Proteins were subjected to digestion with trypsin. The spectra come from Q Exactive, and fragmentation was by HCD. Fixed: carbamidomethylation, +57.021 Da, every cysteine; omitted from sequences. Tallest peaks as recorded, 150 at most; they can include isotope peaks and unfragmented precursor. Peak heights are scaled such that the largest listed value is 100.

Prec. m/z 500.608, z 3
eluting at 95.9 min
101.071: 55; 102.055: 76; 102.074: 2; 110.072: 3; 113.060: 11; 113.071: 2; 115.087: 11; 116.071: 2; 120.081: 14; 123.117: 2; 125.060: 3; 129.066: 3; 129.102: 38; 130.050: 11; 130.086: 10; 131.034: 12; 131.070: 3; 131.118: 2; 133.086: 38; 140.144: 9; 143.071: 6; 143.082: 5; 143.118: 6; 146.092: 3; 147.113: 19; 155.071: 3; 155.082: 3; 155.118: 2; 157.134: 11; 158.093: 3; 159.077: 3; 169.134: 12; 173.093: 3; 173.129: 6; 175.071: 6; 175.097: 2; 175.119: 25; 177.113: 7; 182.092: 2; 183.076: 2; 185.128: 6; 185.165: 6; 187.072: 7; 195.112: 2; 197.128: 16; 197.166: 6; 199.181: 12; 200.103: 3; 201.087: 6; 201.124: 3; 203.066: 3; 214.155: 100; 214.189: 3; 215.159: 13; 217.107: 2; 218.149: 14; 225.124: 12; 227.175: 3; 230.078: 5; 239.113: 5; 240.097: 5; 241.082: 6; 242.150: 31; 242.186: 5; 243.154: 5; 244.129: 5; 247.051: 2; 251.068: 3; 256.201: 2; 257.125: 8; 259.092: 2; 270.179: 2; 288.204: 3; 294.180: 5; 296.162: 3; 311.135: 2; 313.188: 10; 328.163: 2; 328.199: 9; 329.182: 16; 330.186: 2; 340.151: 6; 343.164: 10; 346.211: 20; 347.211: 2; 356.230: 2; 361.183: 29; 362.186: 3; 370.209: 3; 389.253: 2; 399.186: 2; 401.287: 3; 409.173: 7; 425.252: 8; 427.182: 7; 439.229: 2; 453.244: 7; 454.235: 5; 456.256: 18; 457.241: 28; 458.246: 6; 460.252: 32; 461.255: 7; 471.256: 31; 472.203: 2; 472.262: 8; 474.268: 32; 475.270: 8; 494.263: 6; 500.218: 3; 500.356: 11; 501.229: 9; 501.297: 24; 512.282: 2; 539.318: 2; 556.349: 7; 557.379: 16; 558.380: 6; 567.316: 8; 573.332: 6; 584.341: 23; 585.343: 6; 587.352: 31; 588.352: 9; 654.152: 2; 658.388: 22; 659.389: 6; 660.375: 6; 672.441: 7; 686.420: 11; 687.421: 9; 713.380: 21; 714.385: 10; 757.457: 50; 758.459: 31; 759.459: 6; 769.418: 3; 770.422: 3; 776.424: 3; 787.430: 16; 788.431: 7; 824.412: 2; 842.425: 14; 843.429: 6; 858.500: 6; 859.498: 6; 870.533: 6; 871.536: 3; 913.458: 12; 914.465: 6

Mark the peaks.
147.113 → y1 +K
218.149 → y2 +A
346.211 → y3 +Q
474.268 → y4 +Q
587.352 → y5 +L
294.180 → y5^2
658.388 → y6 +A
787.430 → y7 +E
242.186 → b2 +KL
356.230 → b3 +N
471.256 → b4 +D
584.341 → b5 +L
713.380 → b6 +E
842.425 → b7 +E
913.458 → b8 +A
129.102 → y1-18
130.086 → y1-17
201.124 → y2-17
328.199 → y3-18
329.182 → y3-17
456.256 → y4-18
769.418 → y7-18
453.244 → b4-18
567.316 → b5-17
824.412 → b7-18
214.189 → a2
556.349 → a5
313.188 → int. ALQ
328.163 → int. QQA
343.164 → int. LND
370.209 → int. LQQ
472.203 → int. NDLE
101.071 → immonium Q
102.055 → immonium E
102.074 → immonium Q+i
330.186 → y3-17+i
347.211 → y3+i
472.262 → b4+i
475.270 → y4+i
585.343 → b5+i
588.352 → y5+i
659.389 → y6+i
714.385 → b6+i
770.422 → y7-18+i
788.431 → y7+i
843.429 → b7+i
914.465 → b8+i

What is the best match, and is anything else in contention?
KLNDLEEALQQAK
Confidence: almost certain

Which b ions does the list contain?
b2, b3, b4, b5, b6, b7 and b8.